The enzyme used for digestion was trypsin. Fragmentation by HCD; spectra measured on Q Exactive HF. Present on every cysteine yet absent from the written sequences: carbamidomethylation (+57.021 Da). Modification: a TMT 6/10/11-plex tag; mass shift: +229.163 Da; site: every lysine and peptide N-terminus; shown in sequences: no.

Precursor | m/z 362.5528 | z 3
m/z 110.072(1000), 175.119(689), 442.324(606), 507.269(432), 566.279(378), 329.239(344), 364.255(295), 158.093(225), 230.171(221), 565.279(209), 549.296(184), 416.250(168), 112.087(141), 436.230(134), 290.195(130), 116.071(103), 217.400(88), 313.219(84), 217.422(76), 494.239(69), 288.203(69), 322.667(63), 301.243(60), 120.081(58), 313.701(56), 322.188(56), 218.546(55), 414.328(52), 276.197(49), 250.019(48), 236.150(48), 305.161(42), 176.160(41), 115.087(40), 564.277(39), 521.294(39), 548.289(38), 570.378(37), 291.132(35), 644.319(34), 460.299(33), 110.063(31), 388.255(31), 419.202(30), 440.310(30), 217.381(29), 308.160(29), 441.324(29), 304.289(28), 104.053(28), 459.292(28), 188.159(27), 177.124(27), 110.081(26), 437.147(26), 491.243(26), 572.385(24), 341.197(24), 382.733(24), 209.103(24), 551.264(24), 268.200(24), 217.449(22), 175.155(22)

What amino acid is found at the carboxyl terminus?
Arginine, written R.

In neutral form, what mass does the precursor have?
Result 1084.637 Da; calc: (m/z − 1.00728) × 3.

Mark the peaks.
175.119 -> y1 +R, 322.188 -> y2 +F, 436.230 -> y3 +N, 507.269 -> y4 +A, 322.667 -> y5^2 +H, 329.239 -> b1 +V, 442.324 -> b2 +L, 290.195 -> b3^2 +H, 382.733 -> b5^2 +AN, 158.093 -> y1-NH3, 305.161 -> y2-NH3, 419.202 -> y3-NH3, 301.243 -> a1, 414.328 -> a2, 209.103 -> internal HA, 110.072 -> immonium H, 112.087 -> immonium R-NH3, 120.081 -> immonium F, 230.171 -> intact tag

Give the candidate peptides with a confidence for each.
VLHANFR, probability 0.99